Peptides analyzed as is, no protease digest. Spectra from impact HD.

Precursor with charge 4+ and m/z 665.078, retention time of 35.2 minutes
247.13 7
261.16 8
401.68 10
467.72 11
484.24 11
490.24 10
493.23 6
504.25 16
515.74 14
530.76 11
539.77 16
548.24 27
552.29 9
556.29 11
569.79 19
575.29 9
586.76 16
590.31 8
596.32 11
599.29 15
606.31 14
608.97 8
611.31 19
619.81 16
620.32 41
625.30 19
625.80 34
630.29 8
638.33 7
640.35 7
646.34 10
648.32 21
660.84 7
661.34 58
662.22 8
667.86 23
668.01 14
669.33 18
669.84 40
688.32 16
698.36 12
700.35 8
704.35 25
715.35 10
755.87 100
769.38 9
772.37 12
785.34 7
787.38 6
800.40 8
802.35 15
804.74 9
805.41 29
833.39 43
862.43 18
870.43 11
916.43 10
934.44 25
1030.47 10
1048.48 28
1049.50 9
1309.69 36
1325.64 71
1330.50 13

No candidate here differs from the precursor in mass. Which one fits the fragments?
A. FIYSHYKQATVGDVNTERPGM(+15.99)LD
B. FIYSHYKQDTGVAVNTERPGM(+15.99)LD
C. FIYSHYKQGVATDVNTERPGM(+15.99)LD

Which one? A, FIYSHYKQATVGDVNTERPGM(+15.99)LD.

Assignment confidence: 0.95
Fragment matches: {"y(2)": 247.13, "y(5)": 548.24, "y(6)": 704.35, "y(7)": 833.39, "y(8)": 934.44, "y(8)(2+)": 467.72, "y(9)": 1048.48, "b(2)": 261.16, "b(5)": 648.32, "b(9)(2+)": 569.79, "b(10)(2+)": 620.32, "b(11)(2+)": 669.84, "b(12)(2+)": 698.36, "b(13)(2+)": 755.87, "b(13)(3+)": 504.25, "b(14)(2+)": 805.41, "b(15)(2+)": 862.43, "b(15)(3+)": 575.29, "b(16)(3+)": 608.97, "y(5)-CH4SO": 484.24, "y(6)-CH4SO": 640.35, "y(7)-CH4SO": 769.38, "y(8)-CH4SO": 870.43, "y(8)-H2O": 916.43, "y(9)-H2O": 1030.47, "y(9)-H2O(2+)": 515.74, "y(15)-NH3(2+)": 787.38, "b(10)-H2O(2+)": 611.31, "b(11)-NH3(2+)": 661.34}